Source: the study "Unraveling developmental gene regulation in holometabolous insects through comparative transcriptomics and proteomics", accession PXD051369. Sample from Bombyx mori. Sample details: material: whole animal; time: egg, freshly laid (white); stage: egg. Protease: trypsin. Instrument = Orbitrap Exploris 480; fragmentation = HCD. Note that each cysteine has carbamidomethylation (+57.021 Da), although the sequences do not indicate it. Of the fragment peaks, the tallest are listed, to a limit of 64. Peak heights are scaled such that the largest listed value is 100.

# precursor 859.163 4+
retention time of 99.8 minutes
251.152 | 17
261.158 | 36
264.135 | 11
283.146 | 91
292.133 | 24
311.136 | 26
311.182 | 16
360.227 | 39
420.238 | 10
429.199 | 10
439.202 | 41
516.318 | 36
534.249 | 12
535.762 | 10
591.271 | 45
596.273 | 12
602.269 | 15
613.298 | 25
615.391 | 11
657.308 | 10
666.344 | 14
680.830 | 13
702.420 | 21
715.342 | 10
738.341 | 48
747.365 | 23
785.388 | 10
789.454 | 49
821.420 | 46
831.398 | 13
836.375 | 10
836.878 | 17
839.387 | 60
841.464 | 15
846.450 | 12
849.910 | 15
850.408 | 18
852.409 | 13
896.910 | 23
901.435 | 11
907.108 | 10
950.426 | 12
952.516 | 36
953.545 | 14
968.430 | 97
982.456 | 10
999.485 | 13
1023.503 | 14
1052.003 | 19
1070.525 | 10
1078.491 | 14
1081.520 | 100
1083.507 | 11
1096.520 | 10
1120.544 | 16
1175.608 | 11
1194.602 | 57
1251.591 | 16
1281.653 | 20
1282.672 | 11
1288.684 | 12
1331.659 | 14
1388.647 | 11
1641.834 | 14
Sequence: FYQYIHDQVGHGAFEPGK[Formyl]HLIETFGGAACR, strong
Modifications: formylation on K18
Elemental formula: C156H221N43O44S
Matched intensity: 58%
Bonds covered: 16 of 29
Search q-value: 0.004
Source protein: Egg-specific protein (693022, Q17219)
Protein positions: 377-406
Measured neutral mass: 3432.623 Da
Stretches of unproven order: F1-Q3, D7-V9, G12-E15, P16-K18, G26-R30
Labelled peaks: IH internal at 251.152, YQ-28 internal at 264.135, a2 at 283.146, YQ internal at 292.133, b3 at 439.202, y5 at 534.249, y6 at 591.271, b4 at 602.269, b5 at 715.342, y7 at 738.341, y21^3+ at 747.365, y15^2+ at 821.420, y8 at 839.387, b6 at 852.409, b15^2+ at 896.910, y25^3+ at 907.108, y9-18 at 950.426, y9 at 968.430, y19^2+ at 1023.503, b18^2+ at 1052.003, y10 at 1081.520, y20-17^2+ at 1083.507, y21^2+ at 1120.544, y11 at 1194.602, b10 at 1251.591, y12 at 1331.659, b11 at 1388.647, y15 at 1641.834